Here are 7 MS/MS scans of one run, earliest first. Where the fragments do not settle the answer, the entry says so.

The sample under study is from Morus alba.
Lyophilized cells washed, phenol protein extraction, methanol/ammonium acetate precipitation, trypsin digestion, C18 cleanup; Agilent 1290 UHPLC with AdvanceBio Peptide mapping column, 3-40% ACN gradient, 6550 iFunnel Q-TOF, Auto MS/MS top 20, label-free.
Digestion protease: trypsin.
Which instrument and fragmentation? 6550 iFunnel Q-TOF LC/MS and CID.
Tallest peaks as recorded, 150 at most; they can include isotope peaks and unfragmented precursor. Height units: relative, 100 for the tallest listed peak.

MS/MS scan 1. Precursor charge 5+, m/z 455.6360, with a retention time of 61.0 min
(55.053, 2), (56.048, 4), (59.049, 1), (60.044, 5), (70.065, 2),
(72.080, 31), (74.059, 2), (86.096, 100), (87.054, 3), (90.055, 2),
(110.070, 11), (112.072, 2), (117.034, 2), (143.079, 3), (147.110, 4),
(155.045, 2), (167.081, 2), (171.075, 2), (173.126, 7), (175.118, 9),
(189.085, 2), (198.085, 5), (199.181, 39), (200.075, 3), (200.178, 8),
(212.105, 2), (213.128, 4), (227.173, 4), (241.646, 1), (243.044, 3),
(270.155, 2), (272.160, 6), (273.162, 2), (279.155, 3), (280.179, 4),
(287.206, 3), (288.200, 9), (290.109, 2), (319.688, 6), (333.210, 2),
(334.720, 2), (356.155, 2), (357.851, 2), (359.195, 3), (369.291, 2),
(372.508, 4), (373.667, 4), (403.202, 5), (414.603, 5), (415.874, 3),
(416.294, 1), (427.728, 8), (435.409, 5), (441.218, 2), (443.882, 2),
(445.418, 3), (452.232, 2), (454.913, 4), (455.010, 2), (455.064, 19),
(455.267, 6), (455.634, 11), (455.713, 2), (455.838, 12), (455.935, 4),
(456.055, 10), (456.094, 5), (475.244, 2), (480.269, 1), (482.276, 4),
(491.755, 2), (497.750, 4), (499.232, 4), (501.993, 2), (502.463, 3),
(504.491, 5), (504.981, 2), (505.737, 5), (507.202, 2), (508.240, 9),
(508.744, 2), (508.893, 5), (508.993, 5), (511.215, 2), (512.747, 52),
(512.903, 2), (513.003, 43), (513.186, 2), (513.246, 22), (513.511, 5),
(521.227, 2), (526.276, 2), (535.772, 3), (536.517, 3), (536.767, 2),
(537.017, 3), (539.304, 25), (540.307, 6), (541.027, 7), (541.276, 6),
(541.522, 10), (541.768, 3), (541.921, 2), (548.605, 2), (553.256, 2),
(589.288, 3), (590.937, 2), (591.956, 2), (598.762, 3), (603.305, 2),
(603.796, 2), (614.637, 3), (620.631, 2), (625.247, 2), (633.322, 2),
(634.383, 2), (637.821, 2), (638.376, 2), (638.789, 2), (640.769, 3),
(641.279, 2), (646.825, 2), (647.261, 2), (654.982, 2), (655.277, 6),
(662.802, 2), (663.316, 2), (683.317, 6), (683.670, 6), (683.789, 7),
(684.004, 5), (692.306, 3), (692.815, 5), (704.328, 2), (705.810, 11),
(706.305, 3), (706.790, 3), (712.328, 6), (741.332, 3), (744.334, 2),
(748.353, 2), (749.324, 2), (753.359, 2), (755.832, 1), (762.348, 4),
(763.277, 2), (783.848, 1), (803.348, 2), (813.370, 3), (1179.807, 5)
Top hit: no peptide assigned

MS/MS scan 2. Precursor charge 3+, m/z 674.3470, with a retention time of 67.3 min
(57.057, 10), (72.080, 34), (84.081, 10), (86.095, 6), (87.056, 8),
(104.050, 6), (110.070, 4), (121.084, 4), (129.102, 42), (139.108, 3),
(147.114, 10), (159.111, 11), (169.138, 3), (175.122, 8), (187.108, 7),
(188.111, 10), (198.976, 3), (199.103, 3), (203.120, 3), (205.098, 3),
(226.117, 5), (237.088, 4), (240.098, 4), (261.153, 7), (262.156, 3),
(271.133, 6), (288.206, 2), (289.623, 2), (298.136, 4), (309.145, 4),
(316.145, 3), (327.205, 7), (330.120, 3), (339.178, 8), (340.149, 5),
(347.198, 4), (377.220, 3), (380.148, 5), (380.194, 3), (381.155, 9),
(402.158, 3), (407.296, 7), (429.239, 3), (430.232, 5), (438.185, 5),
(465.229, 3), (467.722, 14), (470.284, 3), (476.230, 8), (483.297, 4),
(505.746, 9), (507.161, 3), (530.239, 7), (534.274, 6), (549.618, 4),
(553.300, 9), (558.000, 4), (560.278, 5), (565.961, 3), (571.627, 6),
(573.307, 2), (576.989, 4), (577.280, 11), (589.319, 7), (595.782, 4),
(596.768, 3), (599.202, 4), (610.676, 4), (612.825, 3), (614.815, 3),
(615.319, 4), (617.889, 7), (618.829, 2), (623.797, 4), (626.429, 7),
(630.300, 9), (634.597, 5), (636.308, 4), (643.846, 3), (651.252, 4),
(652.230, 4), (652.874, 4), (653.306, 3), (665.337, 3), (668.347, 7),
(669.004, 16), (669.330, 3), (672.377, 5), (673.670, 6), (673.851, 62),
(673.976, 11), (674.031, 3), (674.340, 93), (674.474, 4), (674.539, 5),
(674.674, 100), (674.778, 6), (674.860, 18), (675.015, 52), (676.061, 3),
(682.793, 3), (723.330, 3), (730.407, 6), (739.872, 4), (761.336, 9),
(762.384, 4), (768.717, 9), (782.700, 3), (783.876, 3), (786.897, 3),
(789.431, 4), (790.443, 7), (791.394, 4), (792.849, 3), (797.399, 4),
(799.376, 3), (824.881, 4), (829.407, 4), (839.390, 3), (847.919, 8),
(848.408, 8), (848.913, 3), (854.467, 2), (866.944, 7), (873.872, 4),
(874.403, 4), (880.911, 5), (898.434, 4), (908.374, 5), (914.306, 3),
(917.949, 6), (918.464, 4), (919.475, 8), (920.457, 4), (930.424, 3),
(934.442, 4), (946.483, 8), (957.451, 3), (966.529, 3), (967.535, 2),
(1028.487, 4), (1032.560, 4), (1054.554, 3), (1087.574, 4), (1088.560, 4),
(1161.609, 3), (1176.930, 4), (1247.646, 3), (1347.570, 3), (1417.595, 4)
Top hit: [Formyl]-GIKPSTTNFLHEYMINK
Confidence in the match: speculative, 35%
Lower-ranked matches: anything else (fair, 65%)
Peak identities: precursor+++ isotope 674.67, precursor+++ 674.34, y1-H2O 129.10, y7++ 467.72, y1 147.11, K-NH3 immonium 84.08, y14++ 847.92, N immonium 87.06, b3 327.21, y2 261.15, y5 668.35, L/I immonium 86.10, H immonium 110.07, b10 1087.57, y6 797.40, y7 934.44, y13++ 799.38, b9-NH3 957.45, b11++ 612.83, y14-NH3++ 839.39

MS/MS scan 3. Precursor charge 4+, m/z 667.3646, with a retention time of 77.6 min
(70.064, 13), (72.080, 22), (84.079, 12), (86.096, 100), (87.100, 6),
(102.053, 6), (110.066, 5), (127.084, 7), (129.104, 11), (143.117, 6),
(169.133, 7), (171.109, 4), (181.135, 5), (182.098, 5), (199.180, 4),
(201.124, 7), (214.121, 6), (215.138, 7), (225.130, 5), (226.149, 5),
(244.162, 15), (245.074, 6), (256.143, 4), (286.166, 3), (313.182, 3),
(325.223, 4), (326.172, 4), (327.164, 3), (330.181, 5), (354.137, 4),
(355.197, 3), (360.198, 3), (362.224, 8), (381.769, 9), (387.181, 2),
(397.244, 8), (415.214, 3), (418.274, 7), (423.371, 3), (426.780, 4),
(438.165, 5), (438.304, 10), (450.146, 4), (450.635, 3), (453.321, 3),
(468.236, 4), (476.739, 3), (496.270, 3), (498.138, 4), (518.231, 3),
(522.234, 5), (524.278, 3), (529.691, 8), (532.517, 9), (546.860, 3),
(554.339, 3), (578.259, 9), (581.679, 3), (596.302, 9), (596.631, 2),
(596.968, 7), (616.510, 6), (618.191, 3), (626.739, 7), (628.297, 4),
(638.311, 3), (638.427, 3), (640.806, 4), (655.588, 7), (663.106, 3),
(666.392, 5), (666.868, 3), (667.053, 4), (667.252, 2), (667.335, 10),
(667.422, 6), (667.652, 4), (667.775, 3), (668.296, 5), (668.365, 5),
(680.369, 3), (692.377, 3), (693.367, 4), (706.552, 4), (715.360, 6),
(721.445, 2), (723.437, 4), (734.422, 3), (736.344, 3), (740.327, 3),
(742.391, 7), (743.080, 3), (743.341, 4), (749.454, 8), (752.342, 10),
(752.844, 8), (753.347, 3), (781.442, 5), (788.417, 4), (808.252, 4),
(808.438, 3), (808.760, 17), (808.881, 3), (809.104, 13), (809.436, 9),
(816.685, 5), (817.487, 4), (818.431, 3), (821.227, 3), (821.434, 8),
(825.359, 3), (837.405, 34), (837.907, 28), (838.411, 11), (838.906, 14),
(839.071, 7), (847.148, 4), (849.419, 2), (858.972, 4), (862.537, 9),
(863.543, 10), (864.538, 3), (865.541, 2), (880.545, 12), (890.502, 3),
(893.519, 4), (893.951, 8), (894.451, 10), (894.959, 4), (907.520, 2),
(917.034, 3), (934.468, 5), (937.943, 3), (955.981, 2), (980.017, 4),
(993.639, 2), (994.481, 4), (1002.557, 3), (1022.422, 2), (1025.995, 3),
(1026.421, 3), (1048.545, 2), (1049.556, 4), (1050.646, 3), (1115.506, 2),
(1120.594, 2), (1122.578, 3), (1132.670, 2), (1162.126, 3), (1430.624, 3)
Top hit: ELTVKPVILGLETDHSVVAEYEPK
Confidence in the match: fair, 75%
Lower-ranked matches: anything else (speculative, 25%)
Peak identities: L/I immonium 86.10, y15++ 837.41, y15++ isotope 837.91, V immonium 72.08, y22+++ 808.76, y2 244.16, y15++ 3rd isotope 838.91, P immonium 70.06, b8 880.55, K-NH3 immonium 84.08, y15++ 2nd isotope 838.41, y16++ isotope 894.45, y13++ 752.34, internal KPVI 438.30, y16+++ 596.30, b8-H2O 862.54, y16++ 893.95, b7-H2O 749.45, y13++ isotope 752.84, a2 215.14, L/I immonium isotope 87.10, a1 102.05, y8 934.47, internal TDH 354.14, y11-H2O++ 628.30, internal VKP 325.22, y16++ 2nd isotope 894.96, y13-H2O++ 743.34, b3-H2O 326.17, y13++ 2nd isotope 753.35, y3-H2O 355.20, y14++ 808.88, b10 1050.65, precursor-NH3++++ 663.11, y21++ 1162.13, y6 736.34, b9 993.64, y19++ 1048.55

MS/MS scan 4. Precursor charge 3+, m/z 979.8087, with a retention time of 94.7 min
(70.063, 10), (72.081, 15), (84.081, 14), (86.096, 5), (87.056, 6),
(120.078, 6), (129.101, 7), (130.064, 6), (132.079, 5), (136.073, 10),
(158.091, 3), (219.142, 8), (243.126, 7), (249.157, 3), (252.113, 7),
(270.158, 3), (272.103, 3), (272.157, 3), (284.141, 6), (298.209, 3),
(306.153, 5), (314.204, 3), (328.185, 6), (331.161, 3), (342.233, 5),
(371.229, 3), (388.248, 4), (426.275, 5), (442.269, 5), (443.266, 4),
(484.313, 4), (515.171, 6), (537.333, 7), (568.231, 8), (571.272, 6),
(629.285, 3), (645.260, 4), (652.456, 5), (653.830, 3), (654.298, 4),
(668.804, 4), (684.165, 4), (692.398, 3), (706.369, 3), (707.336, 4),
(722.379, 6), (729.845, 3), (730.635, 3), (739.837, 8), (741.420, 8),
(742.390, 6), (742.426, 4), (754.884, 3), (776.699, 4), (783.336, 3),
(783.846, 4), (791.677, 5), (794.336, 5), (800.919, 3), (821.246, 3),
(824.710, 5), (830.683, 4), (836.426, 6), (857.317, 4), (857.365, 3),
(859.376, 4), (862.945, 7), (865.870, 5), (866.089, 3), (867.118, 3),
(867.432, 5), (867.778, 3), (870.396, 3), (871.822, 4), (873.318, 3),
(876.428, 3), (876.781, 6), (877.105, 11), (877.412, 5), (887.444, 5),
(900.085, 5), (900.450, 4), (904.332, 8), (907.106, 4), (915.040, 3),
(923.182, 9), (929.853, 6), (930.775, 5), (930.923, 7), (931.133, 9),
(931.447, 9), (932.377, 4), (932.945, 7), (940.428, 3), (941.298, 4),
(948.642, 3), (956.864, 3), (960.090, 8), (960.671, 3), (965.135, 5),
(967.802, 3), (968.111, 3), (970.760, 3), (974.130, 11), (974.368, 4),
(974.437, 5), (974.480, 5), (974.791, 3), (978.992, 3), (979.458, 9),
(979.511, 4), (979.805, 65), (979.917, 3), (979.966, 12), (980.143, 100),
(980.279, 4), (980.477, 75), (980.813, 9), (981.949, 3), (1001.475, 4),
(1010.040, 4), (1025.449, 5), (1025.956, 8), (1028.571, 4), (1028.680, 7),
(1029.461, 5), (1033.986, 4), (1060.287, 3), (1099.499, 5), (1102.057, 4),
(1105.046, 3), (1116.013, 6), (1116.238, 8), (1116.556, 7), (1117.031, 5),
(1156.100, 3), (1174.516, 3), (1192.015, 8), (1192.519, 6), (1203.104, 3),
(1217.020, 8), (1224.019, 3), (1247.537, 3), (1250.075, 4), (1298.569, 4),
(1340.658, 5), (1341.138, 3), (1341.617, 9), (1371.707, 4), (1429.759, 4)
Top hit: unassigned

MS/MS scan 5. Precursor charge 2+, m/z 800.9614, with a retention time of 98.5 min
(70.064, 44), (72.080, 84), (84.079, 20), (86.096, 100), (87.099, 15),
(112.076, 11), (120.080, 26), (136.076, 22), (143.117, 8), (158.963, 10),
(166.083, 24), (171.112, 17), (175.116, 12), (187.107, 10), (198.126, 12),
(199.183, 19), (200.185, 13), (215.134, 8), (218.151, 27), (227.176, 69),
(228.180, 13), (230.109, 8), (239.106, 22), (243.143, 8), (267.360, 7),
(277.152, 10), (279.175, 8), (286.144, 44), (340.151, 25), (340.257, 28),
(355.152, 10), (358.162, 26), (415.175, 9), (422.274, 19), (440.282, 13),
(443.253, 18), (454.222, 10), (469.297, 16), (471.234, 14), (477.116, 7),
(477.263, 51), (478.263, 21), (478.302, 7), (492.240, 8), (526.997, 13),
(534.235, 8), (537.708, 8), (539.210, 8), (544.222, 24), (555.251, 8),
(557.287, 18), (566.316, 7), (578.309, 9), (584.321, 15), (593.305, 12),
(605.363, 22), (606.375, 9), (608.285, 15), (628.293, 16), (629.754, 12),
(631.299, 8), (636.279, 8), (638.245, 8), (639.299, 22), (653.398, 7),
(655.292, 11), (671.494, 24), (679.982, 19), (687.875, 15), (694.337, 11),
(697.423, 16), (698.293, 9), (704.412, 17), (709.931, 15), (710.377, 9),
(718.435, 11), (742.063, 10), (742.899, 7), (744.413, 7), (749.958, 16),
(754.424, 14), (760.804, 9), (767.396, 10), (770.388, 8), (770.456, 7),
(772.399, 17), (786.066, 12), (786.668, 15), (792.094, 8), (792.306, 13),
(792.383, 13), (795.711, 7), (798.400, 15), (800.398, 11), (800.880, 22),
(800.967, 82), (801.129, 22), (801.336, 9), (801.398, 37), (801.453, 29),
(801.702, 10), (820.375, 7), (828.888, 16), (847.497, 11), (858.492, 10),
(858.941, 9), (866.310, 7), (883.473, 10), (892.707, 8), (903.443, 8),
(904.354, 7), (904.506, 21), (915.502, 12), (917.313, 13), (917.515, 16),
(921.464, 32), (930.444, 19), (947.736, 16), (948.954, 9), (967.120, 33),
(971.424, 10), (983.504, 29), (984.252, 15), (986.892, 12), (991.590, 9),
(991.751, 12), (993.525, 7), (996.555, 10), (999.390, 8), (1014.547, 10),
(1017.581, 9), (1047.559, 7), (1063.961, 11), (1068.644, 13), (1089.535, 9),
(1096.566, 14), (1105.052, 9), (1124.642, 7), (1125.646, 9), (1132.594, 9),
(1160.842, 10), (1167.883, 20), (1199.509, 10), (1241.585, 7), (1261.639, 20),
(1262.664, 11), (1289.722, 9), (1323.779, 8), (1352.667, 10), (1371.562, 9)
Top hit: LLIEDIGELKPTIF
Confidence in the match: firm, 99%
Peak identities: L/I immonium 86.10, b2 227.18, y4 477.26, P immonium 70.06, b3 340.26, F immonium 120.08, y1 166.08, y5 605.36, y8 904.51, y4 isotope 478.26, K-NH3 immonium 84.08, y11 1261.64, a2 199.18, b6 697.42, b4 469.30, L/I immonium isotope 87.10, y12++ 687.88, b5 584.32, b7 754.42, internal LKPT 440.28, b2 isotope 228.18, b13++ 718.44, y7 847.50, b8 883.47, b9 996.56, y9 1017.58, b10 isotope 1125.65, y13++ 744.41, b10 1124.64, b5-H2O 566.32

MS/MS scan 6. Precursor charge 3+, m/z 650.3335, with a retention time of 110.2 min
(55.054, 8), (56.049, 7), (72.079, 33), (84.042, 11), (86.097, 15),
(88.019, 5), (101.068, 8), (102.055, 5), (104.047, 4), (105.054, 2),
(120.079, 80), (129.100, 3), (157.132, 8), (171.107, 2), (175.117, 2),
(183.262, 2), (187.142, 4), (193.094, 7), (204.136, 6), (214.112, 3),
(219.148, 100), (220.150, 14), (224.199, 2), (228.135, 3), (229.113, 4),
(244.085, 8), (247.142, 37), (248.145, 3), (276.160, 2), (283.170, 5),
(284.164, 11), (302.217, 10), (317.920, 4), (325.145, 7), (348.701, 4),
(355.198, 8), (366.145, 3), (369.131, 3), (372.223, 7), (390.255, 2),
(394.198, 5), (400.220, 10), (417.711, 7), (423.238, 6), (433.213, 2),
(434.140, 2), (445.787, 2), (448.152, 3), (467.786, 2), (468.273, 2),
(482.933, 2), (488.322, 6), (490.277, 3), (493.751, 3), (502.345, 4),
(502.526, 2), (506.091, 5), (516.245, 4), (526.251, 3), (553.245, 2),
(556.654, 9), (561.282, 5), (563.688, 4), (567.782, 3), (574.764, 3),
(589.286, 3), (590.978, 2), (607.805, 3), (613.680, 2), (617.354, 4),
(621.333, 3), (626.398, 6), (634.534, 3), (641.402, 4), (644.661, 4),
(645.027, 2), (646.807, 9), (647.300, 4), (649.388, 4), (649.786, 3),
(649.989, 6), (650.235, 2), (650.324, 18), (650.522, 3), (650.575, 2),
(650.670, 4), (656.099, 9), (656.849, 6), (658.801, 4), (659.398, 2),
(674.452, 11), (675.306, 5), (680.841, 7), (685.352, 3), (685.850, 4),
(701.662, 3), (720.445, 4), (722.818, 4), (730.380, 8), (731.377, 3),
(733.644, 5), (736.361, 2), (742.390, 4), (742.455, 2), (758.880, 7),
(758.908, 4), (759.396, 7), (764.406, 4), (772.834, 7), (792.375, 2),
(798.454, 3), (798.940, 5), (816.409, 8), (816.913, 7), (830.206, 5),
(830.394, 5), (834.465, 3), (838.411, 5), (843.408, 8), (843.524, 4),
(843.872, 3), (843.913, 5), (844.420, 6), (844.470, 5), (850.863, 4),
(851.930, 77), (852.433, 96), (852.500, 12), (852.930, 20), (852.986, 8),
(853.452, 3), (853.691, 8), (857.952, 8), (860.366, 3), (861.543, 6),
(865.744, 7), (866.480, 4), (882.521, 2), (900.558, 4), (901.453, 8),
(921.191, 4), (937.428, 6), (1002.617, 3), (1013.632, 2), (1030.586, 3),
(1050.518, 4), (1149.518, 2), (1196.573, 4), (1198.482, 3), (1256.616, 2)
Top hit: FVADGVFFAELNEVLTR, carrying a sodium ion in place of a proton (+21.982 Da) at an undetermined site
Confidence in the match: good, 90%
Peak identities: a2 219.15, y15++ isotope 852.43, F immonium 120.08, y15++ 851.93, b2 247.14, V immonium 72.08, y15++ 2nd isotope 852.93, precursor+++ 650.32, L/I immonium 86.10, a2 isotope 220.15, y12++ 730.38, y14++ 816.41, y16++ 901.45, y15-NH3++ 843.41, y14++ isotope 816.91, y3-NH3 372.22, y13++ 758.88, y11++ 680.84, y15-NH3++ 2nd isotope 844.42, y4 488.32, y7 844.47, E immonium 102.06, y15-NH3++ isotope 843.91, y10-NH3 1196.57, precursor-NH3+++ 644.66, y5 617.35, b2 isotope 248.15, b6 589.29, b4 433.21, b7 736.36, y1 175.12, y2 276.16

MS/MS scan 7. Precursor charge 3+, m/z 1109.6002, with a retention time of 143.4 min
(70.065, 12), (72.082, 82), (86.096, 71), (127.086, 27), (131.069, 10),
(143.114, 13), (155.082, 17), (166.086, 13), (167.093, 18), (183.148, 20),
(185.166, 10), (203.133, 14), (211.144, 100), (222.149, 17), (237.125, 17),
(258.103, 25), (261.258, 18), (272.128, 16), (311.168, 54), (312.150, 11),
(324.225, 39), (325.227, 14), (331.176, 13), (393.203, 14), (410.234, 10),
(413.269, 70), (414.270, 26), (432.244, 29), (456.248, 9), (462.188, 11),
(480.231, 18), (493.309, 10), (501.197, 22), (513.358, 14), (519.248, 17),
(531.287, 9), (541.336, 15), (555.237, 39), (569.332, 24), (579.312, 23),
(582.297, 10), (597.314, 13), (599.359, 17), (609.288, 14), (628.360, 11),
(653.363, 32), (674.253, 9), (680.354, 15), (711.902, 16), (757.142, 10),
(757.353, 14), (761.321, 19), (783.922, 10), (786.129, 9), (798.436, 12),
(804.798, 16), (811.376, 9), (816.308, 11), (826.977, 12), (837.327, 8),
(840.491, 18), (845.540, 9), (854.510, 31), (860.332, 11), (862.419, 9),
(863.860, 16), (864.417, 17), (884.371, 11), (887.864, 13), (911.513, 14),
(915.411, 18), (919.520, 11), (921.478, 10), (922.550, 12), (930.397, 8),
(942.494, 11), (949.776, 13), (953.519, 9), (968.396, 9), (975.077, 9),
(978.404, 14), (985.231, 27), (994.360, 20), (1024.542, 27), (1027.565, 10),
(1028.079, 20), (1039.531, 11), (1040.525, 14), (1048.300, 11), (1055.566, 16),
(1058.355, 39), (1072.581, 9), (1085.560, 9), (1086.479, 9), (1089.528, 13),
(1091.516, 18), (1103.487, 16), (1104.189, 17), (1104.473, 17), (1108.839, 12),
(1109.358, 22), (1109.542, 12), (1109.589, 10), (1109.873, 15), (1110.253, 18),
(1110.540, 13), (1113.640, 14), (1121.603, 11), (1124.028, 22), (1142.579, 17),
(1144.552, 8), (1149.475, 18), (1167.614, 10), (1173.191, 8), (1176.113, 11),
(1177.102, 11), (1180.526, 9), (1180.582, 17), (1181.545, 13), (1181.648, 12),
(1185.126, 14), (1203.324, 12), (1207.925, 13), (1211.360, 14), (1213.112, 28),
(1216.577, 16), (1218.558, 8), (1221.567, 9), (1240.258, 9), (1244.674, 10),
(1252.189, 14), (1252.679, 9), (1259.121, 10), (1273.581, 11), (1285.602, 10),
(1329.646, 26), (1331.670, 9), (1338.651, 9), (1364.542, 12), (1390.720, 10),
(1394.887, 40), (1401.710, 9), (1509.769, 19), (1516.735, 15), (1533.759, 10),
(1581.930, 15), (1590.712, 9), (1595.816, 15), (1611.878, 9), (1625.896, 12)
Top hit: STTGDGLEWGVLLGFGPGLTVETVVLQ[Deamidated]SVPIIA
Confidence in the match: tentative, 40%
Lower-ranked matches: STTGDGLEWGVLLGFGPGLTVETVVLQSVPIIA picked at isotope +1 (speculative, 20%); anything else (tentative, 40%)
Either deamidation, or the instrument picked a heavier isotope.
Peak identities (best match): V immonium 72.08, L/I immonium 86.10, y4 413.27, y4 isotope 414.27, b13 1329.65, b6-H2O 501.20, b8 761.32, y6 599.36, b3-H2O 272.13, b11 1103.49, b12 1216.58, y2 203.13, y9-H2O 922.55, P immonium 70.07, b5 462.19, b15 1533.76, precursor+++ 1109.59